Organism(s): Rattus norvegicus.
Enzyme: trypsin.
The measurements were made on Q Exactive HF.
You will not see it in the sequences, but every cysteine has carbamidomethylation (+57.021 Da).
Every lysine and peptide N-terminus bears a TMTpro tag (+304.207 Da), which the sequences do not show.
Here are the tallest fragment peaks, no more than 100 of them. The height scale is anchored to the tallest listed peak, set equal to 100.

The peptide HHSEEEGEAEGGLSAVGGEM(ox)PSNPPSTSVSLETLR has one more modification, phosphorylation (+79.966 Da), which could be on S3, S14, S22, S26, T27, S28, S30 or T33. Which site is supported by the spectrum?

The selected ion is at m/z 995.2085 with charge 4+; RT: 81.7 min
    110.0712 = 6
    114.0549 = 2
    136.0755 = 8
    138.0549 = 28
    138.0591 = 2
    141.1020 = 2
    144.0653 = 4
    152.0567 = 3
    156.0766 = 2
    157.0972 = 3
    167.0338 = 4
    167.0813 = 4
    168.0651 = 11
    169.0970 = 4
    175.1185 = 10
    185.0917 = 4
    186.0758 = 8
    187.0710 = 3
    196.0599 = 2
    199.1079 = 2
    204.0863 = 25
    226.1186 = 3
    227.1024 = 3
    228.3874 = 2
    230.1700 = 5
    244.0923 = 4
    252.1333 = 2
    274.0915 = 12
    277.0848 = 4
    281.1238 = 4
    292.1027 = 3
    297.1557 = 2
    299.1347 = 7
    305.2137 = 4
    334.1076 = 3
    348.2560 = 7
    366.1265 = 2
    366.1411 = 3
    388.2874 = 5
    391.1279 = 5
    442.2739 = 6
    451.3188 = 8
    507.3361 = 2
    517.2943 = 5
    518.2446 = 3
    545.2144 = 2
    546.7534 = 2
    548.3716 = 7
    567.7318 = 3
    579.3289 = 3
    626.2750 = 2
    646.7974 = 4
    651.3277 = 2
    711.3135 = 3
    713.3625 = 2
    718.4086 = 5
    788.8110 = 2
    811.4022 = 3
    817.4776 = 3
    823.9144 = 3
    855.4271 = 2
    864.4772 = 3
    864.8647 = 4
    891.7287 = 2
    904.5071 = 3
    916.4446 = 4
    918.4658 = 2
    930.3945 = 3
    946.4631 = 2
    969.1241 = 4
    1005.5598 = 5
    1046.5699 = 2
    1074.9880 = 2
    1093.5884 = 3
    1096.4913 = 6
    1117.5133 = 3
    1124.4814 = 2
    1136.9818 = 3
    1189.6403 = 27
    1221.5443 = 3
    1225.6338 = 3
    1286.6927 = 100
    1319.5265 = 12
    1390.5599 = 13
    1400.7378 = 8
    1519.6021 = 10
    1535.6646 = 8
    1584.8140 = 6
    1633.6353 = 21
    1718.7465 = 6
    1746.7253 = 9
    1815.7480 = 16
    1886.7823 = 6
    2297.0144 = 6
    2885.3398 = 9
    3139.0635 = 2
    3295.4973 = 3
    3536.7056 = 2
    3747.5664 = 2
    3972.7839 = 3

The site is S3: HHS(ph)EEEGEAEGGLSAVGGEM(ox)PSNPPSTSVSLETLR. b8 at 1319.5265, b9 at 1390.5599 and b12 at 1633.6353: consistent with S3, not with S14. Judged by b8 at 1319.5265, b9 at 1390.5599 and b12 at 1633.6353, the fit is to S3 and not to S22. The observation of y11 at 1189.6403, y12 at 1286.6927 and b12 at 1633.6353 is consistent with S3 and inconsistent with S26.

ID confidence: 99%
Fragment assignments:
1286.6927 y12
1189.6403 y11
1633.6353 b12
1815.7480 b14-H2O
1390.5599 b9
1319.5265 b8
175.1185 y1
1519.6021 b10
1746.7253 b13
1400.7378 y13
1535.6646 b12-H3PO4
299.1347 PSN internal
1886.7823 b15-H2O
1584.8140 y15
442.2739 b1
110.0712 H immonium
718.4086 y6
1005.5598 y9
391.1279 GGEM(ox) internal
305.2137 cleaved tag
281.1238 PSN-H2O internal
244.0923 EGG internal
277.0848 EM(ox) internal
864.8647 b13-H2O²⁺
185.0917 PS internal
646.7974 b9-H3PO4²⁺
167.0813 PS-H2O internal
817.4776 y7
334.1076 GEM(ox) internal
518.2446 b6-H3PO4²⁺
1221.5443 b8-H3PO4
157.0972 VG internal
187.0710 EG internal
711.3135 b10-H3PO4²⁺
904.5071 y8
930.3945 b24³⁺
579.3289 b2
546.7534 b7-H3PO4²⁺
545.2144 b12³⁺
788.8110 b11²⁺
1074.9880 b19-H3PO4²⁺